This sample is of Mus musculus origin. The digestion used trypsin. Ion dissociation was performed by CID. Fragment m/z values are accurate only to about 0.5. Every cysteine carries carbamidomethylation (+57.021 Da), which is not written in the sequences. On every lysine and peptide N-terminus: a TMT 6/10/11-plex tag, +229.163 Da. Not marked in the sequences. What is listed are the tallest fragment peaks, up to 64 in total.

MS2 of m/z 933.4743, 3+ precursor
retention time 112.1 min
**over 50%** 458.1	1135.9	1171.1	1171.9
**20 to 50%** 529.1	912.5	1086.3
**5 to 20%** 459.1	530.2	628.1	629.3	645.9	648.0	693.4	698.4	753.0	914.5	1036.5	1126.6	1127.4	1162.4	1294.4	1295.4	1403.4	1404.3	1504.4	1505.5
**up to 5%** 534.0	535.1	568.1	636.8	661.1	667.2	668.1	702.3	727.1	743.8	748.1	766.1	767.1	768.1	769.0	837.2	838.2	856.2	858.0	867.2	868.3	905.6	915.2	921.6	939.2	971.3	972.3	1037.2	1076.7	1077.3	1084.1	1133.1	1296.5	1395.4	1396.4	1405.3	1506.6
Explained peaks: 458.1 (y4); 459.1 (y4 isotope); 529.1 (y5); 530.2 (y5 isotope); 628.1 (y6); 629.3 (y6 isotope); 648.0 (y12^2+); 661.1 (b4); 698.4 (y13^2+); 727.1 (y7); 743.8 (b12-H2O^2+); 748.1 (b5); 753.0 (b12^2+); 856.2 (y8); 858.0 (b14^2+); 912.5 (y17^2+); 914.5 (b15^2+); 971.3 (y9); 1036.5 (b17^2+); 1086.3 (b18^2+); 1126.6 (b19-H2O^2+); 1135.9 (b19^2+); 1162.4 (b20-H2O^2+ or b20-NH3^2+); 1171.1 (b20^2+); 1294.4 (y12); 1395.4 (y13); 1396.4 (y13 isotope); 1403.4 (b11); 1404.3 (b11 isotope); 1504.4 (b12)
Best hit: TGLCSPEDNSLTPLLDEVVAPEGR - 99%
Modified residues: only the fixed ones | Error: +0.1 ppm | Protein: Protein FAM171A2 (Fam171a2, A2A699) | Species: Mus musculus | Observed mass: 2797.401 Da | Residues whose order the peaks leave open: T1-C4, P6-E7, D8-L11, P13-L14, P21-R24